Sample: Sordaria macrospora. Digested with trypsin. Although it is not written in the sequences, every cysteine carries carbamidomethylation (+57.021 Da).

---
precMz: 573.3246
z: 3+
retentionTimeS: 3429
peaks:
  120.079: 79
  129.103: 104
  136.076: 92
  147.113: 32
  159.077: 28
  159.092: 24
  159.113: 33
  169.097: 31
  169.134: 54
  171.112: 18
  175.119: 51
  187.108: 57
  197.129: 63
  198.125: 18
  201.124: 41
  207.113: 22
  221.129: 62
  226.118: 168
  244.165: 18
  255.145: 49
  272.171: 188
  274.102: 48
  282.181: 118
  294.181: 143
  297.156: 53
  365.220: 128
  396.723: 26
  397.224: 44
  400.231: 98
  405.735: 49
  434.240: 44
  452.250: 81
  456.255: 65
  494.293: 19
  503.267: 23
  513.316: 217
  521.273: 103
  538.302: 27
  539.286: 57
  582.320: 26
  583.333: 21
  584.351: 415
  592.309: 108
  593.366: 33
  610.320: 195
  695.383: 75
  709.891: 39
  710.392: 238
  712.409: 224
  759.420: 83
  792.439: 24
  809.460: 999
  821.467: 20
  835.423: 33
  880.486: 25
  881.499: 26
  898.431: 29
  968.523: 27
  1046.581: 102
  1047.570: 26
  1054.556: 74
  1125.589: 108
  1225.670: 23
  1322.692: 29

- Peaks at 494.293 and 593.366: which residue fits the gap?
  Spacing 99.073 -> valine (V), residue mass 99.068.

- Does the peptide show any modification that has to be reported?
  No modifications to list.

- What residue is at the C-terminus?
  Arginine, written R.

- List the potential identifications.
  VSIPPVASSAPQALQPR
P(correct): 99%

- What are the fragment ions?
  175.119	y1
272.171	y2
400.231	y3
513.316	y4
584.351	y5
712.409	y6
809.460	y7
1054.556	y10
1125.589	y11
709.891	y14++
187.108	b2
494.293	b5
593.366	b6
255.145	y2-NH3
695.383	y6-NH3
792.439	y7-NH3
396.723	y7-NH3++
169.097	b2-H2O
282.181	b3-H2O
159.113	a2
159.077	AS internal
169.134	PV-CO internal
171.112	VA internal
197.129	PV internal
198.125	PQ-CO internal
201.124	SI internal
226.118	PQ internal
294.181	PPV internal
297.156	APQ internal
365.220	PPVA internal
452.250	PPVAS internal
539.286	PPVASS internal

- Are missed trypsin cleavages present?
  No missed sites.

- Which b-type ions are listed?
  b2, b5 and b6.